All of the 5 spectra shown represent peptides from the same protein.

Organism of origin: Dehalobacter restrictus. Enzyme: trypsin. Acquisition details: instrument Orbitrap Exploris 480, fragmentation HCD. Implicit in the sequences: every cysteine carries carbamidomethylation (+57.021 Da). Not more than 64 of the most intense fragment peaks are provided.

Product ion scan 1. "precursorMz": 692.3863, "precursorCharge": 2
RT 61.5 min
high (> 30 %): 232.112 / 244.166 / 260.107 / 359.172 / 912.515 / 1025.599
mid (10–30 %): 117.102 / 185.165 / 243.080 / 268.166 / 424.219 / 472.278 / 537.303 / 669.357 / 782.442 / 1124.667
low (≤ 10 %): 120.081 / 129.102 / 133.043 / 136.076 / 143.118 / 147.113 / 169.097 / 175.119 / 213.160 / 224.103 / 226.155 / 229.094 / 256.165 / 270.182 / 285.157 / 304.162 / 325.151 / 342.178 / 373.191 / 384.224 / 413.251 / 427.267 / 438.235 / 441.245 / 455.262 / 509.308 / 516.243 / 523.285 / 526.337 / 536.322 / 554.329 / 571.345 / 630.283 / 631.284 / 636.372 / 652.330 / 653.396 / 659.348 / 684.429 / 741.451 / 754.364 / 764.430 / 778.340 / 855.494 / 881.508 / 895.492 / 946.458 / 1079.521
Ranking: {"VCVIGNGLVIDPK": "very high"}
Peak labels:
mz,ion
260.107,b2
244.166,y2
359.172,b3
232.112,a2
1124.667,y11
472.278,y4
185.165,VI-CO internal
741.451,y7
213.160,VI internal
129.102,y1-H2O
855.494,y8
342.178,IGNG internal
571.345,y5
226.155,y2-H2O
147.113,y1
285.157,IGN internal
270.182,VIG internal
373.191,CVI internal
384.224,VIGN internal
133.043,Imm-C(cam)
895.492,y9-NH3
229.094,GNG internal
684.429,y6

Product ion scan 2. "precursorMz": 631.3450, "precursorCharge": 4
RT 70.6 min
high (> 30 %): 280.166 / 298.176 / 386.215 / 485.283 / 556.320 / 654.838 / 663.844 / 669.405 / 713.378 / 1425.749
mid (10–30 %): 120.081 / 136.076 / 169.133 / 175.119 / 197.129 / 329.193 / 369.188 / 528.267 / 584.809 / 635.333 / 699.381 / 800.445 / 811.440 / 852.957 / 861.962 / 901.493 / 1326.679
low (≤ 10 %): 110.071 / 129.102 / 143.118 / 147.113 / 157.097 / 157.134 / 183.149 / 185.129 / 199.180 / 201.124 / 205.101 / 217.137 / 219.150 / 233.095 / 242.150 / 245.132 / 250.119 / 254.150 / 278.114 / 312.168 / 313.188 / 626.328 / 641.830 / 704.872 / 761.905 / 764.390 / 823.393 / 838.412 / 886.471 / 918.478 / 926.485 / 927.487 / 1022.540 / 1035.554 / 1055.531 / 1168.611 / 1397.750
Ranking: {"NYIHRLEELTGVPVTMLAVGPGR": "very high"}
Peak labels:
mz,ion
556.320,y6
386.215,y4
663.844,b11++
713.378,b12++
485.283,y5
280.166,PVT-H2O internal
1425.749,b12
654.838,b11-H2O++
669.405,y7
298.176,PVT internal
329.193,y3
901.493,y9
852.957,b15-H2O++
197.129,VP internal
169.133,VP-CO internal
1326.679,b11
800.445,y8
811.440,b14++
136.076,Imm-Y
584.809,b9++
175.119,y1
369.188,y4-NH3
861.962,b15++
635.333,b10++
1397.750,a12
250.119,a2
626.328,b10-H2O++
761.905,b13++
312.168,y3-NH3
129.102,GV-CO internal
217.137,ML-CO internal
157.134,LA-CO internal
205.101,TM-CO internal
233.095,TM internal
927.487,b16++
918.478,b16-H2O++
278.114,b2
110.071,Imm-H
254.150,GVP internal
157.097,GV internal
704.872,b12-NH3++
201.124,VT internal
185.129,LA internal
926.485,b7
1168.611,b9
1055.531,b8
245.132,ML internal

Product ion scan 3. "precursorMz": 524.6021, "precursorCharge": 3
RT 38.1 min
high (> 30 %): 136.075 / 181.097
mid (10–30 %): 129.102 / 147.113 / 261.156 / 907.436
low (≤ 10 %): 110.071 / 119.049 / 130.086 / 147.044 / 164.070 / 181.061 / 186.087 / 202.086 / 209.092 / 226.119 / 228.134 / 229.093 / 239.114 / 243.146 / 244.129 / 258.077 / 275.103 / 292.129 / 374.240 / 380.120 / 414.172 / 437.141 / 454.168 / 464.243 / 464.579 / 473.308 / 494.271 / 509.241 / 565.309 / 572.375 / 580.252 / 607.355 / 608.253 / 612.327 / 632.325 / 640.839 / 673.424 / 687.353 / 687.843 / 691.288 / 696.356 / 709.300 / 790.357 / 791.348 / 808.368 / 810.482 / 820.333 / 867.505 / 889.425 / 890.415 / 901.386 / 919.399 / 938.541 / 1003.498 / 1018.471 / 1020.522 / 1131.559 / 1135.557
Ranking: {"YQGGNNAGHTVVINK": "very high"}
Peak labels:
mz,ion
136.075,Imm-Y
261.156,y2
129.102,y1-H2O
147.113,y1
292.129,b2
374.240,y3
640.839,y13++
130.086,y1-NH3
275.103,b2-NH3
244.129,y2-NH3
473.308,y4
867.505,y8
673.424,y6
110.071,Imm-H
696.356,y14-NH3++
632.325,y13-NH3++
810.482,y7
243.146,y2-H2O
938.541,y9
229.093,NN internal
572.375,y5
186.087,QG internal
612.327,y12++
239.114,HT internal
228.134,IN internal

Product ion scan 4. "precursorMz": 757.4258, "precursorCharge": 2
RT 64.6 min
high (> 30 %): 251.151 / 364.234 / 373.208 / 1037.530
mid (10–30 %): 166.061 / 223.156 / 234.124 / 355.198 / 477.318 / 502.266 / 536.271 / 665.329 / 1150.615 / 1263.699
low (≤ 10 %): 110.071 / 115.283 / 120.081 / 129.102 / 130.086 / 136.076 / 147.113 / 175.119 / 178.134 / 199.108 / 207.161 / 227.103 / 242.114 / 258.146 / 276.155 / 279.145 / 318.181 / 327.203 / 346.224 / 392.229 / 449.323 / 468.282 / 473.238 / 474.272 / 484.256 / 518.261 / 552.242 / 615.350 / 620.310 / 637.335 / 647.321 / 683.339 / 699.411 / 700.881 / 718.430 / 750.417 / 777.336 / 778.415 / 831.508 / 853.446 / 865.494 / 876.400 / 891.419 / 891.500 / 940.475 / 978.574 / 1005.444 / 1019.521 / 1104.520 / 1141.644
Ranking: {"LHLIPSGIFYPEK": "very high"}
Peak labels:
mz,ion
364.234,b3
251.151,b2
1037.530,y9
373.208,y3
665.329,y5-H2O
536.271,y4
223.156,a2
1263.699,y11
1150.615,y10
355.198,y3-H2O
477.318,b4
502.266,PSGIF internal
110.071,Imm-H
346.224,b3-H2O
683.339,y5
778.415,y6-H2O
227.103,PE internal
449.323,a4
136.076,Imm-Y
120.081,Imm-F
147.113,y1
242.114,PSG internal
518.261,y4-H2O
700.881,y12++
853.446,y7
940.475,y8
831.508,b8
978.574,b9
130.086,y1-NH3
129.102,y1-H2O
718.430,b7
1141.644,b10
1019.521,y9-H2O
258.146,y2-H2O
276.155,y2
199.108,PE-CO internal
318.181,GIF internal

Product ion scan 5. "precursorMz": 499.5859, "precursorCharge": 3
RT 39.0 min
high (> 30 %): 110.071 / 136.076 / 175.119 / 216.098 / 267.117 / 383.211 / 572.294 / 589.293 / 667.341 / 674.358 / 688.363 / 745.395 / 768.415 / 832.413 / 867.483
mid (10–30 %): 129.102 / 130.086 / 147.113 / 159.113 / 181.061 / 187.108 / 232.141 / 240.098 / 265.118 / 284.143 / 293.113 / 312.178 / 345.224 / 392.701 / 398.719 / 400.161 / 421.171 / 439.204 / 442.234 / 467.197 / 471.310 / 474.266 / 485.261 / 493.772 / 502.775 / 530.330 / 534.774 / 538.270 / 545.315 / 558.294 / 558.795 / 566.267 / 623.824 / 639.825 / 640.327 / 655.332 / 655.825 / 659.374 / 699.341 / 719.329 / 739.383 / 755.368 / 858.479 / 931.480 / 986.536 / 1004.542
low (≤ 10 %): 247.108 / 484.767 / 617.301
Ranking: {"VSGNAHVIM(+15.99)PYHR": "very high"}
Peak labels:
mz,ion
110.071,Imm-H
175.119,y1
768.415,y6-CH4SO
572.294,y4
136.076,Imm-Y
667.341,y12-CH4SO++
867.483,y7-CH4SO
832.413,y6
159.113,a2
699.341,y12++
566.267,b6
655.332,y5-CH4SO
931.480,y7
719.329,y5
187.108,b2
623.824,y11-CH4SO++
534.774,y8++
655.825,y11++
538.270,a6
1004.542,y8-CH4SO
312.178,y2
502.775,y8-CH4SO++
Probably co-isolated: SQYEQLAEQNRK/3 at m/z 498.58, with y1 147.113, b2 216.098, y4 545.315, y5 674.358, y6 745.395, y7 858.479, y8 986.536

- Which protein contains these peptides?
  Adenylosuccinate synthetase (purA, A0A857DMI8).

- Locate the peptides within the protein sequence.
  YQGGNNAGHTVVINK (33-47), LHLIPSGIFYPEK (52-64), VCVIGNGLVIDPK (65-77), VSGNAHVIMPYHR (98-110), NYIHRLEELTGVPVTMLAVGPGR (395-417).

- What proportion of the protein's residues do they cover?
  They cover 18% of the protein, 77 of its 427 residues.